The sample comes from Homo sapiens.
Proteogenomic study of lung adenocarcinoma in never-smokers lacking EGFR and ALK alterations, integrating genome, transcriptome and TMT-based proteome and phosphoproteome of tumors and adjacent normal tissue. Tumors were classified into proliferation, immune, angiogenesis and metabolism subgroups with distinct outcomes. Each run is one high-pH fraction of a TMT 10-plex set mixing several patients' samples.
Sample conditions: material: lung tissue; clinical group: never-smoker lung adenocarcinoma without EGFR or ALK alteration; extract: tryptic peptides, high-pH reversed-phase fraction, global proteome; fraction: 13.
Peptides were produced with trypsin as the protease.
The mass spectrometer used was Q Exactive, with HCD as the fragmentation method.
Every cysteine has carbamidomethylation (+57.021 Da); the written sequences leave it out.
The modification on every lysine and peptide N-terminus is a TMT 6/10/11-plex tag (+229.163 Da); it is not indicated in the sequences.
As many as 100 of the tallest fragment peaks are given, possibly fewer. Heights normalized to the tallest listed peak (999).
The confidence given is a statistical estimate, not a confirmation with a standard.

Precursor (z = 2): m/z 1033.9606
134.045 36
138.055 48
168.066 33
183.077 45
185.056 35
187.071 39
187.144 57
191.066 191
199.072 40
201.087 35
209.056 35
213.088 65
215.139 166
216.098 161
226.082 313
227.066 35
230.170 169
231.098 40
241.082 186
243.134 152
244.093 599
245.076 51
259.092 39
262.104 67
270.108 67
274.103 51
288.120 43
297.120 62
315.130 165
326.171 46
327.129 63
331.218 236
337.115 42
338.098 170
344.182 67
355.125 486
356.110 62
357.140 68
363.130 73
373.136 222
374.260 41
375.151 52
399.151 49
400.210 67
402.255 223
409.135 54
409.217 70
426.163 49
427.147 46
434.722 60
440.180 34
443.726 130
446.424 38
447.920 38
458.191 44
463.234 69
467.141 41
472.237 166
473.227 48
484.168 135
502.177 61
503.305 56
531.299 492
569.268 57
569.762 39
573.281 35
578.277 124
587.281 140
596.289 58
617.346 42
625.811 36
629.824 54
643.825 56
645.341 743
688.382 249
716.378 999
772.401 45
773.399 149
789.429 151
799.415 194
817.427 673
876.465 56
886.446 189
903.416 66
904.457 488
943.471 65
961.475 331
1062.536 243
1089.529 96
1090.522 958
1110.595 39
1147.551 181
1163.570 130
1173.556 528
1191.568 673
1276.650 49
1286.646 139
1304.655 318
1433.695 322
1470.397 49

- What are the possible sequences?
  TAENATSGETLEENEAGD
Est. probability: 99%

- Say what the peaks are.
  - y1, 134.045
- int AE-H2O, 183.077
- int GE, 187.071
- int TL-CO, 187.144
- y2, 191.066
- int AE, 201.087
- int ET-H2O, 213.088
- int TL, 215.139
- tag ion, 230.170
- int ET, 231.098
- int EE-H2O, 241.082
- int LE, 243.134
- y3-H2O, 244.093
- int EE, 259.092
- y3, 262.104
- int GET-H2O, 270.108
- int SGE, 274.103
- int GET, 288.120
- int AEN-H2O, 297.120
- int AEN, 315.130
- int ETL-H2O, 326.171
- b1, 331.218
- int ETL, 344.182
- y4-H2O, 373.136
- a2, 374.260
- int TSGE, 375.151
- b2, 402.255
- int ETLE, 473.227
- int EENE, 502.177
- a3, 503.305
- b3, 531.299
- a4, 617.346
- b4, 645.341
- a5, 688.382
- b5, 716.378
- a6, 789.429
- b6-H2O, 799.415
- b6, 817.427
- a7, 876.465
- b7-H2O, 886.446
- b7, 904.457
- b8-H2O, 943.471
- b8, 961.475
- b9, 1090.522
- a10, 1163.570
- b10-H2O, 1173.556
- b10, 1191.568
- b11-H2O, 1286.646
- b11, 1304.655
- b12, 1433.695

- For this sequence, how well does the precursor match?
  m/z calculated: 1033.9636. Resulting error: -2.9 ppm.

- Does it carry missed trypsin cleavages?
  No.